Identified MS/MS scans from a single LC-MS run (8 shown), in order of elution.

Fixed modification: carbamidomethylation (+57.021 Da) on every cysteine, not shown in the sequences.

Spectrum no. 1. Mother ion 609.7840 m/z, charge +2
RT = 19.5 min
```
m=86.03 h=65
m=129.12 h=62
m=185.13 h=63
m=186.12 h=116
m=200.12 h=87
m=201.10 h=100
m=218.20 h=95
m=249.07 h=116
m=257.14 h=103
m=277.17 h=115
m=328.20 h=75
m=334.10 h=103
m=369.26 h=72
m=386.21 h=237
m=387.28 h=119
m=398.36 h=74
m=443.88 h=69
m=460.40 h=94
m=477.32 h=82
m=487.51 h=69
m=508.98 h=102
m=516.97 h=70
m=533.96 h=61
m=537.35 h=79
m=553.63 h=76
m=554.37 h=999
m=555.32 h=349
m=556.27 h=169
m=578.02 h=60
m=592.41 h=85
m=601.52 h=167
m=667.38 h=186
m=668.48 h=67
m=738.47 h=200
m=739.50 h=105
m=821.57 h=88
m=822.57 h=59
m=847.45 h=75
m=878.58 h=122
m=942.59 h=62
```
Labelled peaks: 386.21 [y3], 554.37 [y5], 667.38 [y6], 738.47 [y7], 942.59 [y9], 277.17 [b2], 334.10 [b3], 369.26 [y3-NH3], 537.35 [y5-NH3], 249.07 [a2], 86.03 [imm. L/I], 555.32 [y5 iso1], 668.48 [y6 iso1], 739.50 [y7 iso1]
Suggested sequence: M(+15.99)EGM(+15.99)ALPAPNR
Match probability: 99%
Alternatives: none
Molecular formula: C49H83N15O17S2 | Error: +0.1 ppm | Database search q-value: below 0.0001 | From protein: Rhoptry metalloprotease toxolysin TLN1 (TLN1, S8G9G0) | Residues: 554-564

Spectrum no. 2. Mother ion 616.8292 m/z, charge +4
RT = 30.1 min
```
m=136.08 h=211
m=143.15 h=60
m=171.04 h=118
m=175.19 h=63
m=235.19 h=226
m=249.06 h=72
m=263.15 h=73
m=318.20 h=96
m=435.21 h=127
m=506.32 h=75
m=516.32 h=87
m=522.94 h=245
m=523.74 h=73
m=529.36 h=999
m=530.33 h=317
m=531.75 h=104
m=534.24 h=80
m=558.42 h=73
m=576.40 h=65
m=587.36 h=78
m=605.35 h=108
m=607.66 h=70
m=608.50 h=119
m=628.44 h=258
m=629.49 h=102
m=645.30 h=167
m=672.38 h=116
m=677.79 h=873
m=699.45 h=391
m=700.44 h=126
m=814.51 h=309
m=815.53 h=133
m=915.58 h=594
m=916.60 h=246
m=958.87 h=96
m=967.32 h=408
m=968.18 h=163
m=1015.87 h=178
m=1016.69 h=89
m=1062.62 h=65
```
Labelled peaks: 175.19 [y1], 967.32 [y17++], 1015.87 [y18++], 677.79 [y18+++], 263.15 [b2], 435.21 [b4], 235.19 [a2], 672.38 [a7], 645.30 [y17+++ or y5-NH3], 136.08 [imm. Y]
Suggested sequence: VYATPPAPRPVPVQSNQTEKER
Match probability: 90%
Alternatives: none
Molecular formula: C108H174N32O34 | Error: +0.3 ppm | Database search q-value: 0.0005 | From protein: Rhoptry neck protein 2 (RON2, B6KV60) | Residues: 291-312

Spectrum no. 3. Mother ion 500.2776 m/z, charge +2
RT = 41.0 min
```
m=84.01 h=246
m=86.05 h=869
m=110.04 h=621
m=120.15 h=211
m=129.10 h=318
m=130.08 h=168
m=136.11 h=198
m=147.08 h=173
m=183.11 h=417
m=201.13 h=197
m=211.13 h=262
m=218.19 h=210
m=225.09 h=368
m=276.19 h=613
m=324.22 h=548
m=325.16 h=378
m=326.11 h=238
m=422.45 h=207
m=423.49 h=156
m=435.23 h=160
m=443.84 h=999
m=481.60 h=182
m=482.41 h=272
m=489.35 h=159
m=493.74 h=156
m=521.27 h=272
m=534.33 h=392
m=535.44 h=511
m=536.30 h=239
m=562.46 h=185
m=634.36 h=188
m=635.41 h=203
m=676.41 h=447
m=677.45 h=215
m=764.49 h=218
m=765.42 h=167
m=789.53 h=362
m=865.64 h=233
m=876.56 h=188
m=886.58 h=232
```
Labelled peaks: 276.19 [y2], 676.41 [y6], 789.53 [y7], 886.58 [y8], 443.84 [y8++], 211.13 [b2], 324.22 [b3], 183.11 [a2], 677.45 [y6 iso1]
Suggested sequence: LPLDAVDTR
Match probability: 95%
Alternatives: none
Molecular formula: C43H74N12O15 | Error: +1.0 ppm | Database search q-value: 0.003 | From protein: Transmembrane protein (TGME49_236870, S8EW90) | Residues: 135-143

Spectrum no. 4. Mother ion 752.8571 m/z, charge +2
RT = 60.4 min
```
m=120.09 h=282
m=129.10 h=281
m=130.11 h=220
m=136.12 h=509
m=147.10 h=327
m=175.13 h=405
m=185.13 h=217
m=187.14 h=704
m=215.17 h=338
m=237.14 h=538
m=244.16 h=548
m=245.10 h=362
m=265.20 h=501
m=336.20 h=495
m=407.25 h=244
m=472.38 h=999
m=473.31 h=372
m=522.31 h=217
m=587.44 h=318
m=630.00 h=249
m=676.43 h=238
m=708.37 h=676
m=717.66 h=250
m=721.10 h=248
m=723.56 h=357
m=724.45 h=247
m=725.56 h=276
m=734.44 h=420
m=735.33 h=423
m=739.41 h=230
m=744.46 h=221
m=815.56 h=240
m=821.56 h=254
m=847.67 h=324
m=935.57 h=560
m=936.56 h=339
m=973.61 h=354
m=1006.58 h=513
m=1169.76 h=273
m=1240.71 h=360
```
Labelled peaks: 175.13 [y1], 472.38 [y4], 587.44 [y5], 734.44 [y6], 821.56 [y7], 935.57 [y8], 1006.58 [y9], 1169.76 [y10], 1240.71 [y11], 265.20 [b2], 336.20 [b3], 237.14 [a2], 120.09 [imm. F], 136.12 [imm. Y], 473.31 [y4 iso1], 936.56 [y8 iso1]
Suggested sequence: TYAYANSFDPSLR
Match probability: 99%
Alternatives: none
Molecular formula: C68H97N17O22 | Error: +0.2 ppm | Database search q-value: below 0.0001 | From protein: LSU ribosomal protein L18P, putative (TGME49_211870, S8G5C3) | Residues: 434-446

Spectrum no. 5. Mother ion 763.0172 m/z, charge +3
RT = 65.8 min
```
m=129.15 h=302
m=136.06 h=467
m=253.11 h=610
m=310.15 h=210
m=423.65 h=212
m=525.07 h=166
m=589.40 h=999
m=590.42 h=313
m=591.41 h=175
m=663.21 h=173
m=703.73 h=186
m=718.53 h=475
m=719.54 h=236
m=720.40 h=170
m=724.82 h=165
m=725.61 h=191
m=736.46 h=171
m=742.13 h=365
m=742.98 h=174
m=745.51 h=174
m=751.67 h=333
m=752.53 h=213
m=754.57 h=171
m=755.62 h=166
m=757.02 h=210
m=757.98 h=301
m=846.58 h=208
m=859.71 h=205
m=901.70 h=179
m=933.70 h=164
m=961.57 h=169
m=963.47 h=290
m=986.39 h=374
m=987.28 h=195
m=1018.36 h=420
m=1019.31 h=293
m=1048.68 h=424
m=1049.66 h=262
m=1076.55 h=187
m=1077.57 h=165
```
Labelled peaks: 589.40 [y5], 718.53 [y6], 846.58 [y7], 961.57 [y8], 1048.68 [y9], 525.07 [y9++], 663.21 [y11++], 859.71 [y14++], 1018.36 [y17++], 724.82 [y18+++], 253.11 [b2], 310.15 [b3], 963.47 [b8], 1076.55 [b9], 136.06 [imm. Y], 590.42 [y5 iso1], 719.54 [y6 iso1], 1049.66 [y9 iso1]
Suggested sequence: DHGLM(+15.99)YDDLYSDKEPVFAR
Match probability: 99%
Alternatives: none
Molecular formula: C101H147N25O34S | Error: +1.5 ppm | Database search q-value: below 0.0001 | From protein: Ubiquinol-cytochrome c reductase (TGME49_288750, A0A125YYJ5) | Residues: 71-89

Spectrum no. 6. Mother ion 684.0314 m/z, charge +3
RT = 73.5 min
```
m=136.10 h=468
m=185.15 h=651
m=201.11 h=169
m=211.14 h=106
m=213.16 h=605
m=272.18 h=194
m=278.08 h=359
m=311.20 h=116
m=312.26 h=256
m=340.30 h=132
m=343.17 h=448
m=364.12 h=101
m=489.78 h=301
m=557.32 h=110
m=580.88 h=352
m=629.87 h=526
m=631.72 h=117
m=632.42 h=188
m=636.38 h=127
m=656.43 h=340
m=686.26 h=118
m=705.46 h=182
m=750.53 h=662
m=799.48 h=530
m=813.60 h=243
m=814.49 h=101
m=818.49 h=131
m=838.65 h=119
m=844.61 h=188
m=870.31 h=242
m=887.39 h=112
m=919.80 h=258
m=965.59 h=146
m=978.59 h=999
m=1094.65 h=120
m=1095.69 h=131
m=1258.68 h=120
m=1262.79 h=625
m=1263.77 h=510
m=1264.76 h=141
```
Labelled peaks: 632.42 [y5], 818.49 [y7], 965.59 [y8], 1094.65 [y9], 1262.79 [y11], 631.72 [y11++], 705.46 [y12++], 813.60 [y14++], 870.31 [y15++], 919.80 [y16++], 213.16 [b2], 312.26 [b3], 185.15 [a2], 1263.77 [y11 iso1]
Suggested sequence: LVVLSEM(+15.99)PAEFSVDELKK
Match probability: 99%
Alternatives: none
Molecular formula: C92H152N20O30S | Error: +1.0 ppm | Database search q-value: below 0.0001 | From protein: Nuclear transport factor 2 (Ntf2) domain-containing protein (TGME49_243960, S8GF98) | Residues: 585-602

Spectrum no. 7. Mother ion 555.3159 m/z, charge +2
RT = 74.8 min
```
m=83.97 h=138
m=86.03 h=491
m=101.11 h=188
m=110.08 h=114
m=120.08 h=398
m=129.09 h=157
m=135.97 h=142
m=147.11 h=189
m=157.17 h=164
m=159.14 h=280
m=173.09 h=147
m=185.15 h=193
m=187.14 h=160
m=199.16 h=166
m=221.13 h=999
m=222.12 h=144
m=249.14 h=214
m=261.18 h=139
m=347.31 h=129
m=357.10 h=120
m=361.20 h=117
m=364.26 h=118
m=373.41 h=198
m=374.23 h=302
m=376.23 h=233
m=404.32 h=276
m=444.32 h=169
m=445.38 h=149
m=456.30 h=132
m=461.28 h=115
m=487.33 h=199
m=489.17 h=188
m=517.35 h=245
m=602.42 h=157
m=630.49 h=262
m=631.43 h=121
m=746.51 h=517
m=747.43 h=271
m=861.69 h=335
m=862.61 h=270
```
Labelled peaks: 147.11 [y1], 373.41 [y3], 746.51 [y6], 374.23 [y6++], 861.69 [y7], 249.14 [b2], 364.26 [b3], 461.28 [b4], 129.09 [y1-H2O], 221.13 [a2], 86.03 [imm. L/I], 120.08 [imm. F], 135.97 [imm. Y], 747.43 [y6 iso1]
Suggested sequence: TFDPYIIIK
Match probability: 98%
Alternatives: none
Molecular formula: C55H84N10O14 | Error: +0.4 ppm | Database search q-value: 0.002 | From protein: KRR1 small subunit processome component (TGME49_262070, A0A125YI24) | Residues: 125-133

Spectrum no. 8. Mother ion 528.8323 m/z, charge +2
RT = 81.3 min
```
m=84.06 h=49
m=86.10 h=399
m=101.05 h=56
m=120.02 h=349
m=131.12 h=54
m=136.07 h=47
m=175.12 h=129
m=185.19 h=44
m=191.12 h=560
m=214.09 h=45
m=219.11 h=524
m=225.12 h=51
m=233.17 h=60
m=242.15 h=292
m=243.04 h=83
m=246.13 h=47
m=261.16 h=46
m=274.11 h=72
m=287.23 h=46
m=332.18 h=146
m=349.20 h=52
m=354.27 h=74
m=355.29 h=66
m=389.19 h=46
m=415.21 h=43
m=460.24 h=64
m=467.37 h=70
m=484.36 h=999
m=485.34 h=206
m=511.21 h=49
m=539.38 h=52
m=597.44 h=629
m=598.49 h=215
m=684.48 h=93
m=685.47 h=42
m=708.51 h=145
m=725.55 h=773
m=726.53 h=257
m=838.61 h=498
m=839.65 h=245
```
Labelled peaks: 175.12 [y1], 274.11 [y2], 484.36 [y4], 597.44 [y5], 725.55 [y6], 838.61 [y7], 219.11 [b2], 332.18 [b3], 460.24 [b4], 467.37 [y4-NH3], 708.51 [y6-NH3], 191.12 [a2], 86.10 [imm. L/I], 120.02 [imm. F], 485.34 [y4 iso1], 598.49 [y5 iso1], 726.53 [y6 iso1], 839.65 [y7 iso1]
Suggested sequence: AFLQLPLVR
Match probability: 99%
Alternatives: none
Molecular formula: C51H85N13O11 | Error: +0.8 ppm | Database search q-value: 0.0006 | From protein: Nucleoporin FG repeat region protein (TGME49_313430, S8EXW7) | Residues: 4533-4541

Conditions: The sample under study is from Toxoplasma gondii. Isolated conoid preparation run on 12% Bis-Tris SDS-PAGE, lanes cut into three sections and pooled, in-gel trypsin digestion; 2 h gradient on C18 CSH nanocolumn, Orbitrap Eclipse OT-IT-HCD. The protein sample was treated with trypsin for digestion. Source instrument: Orbitrap Eclipse. The fragment scans are low resolution (about ±0.5 m/z).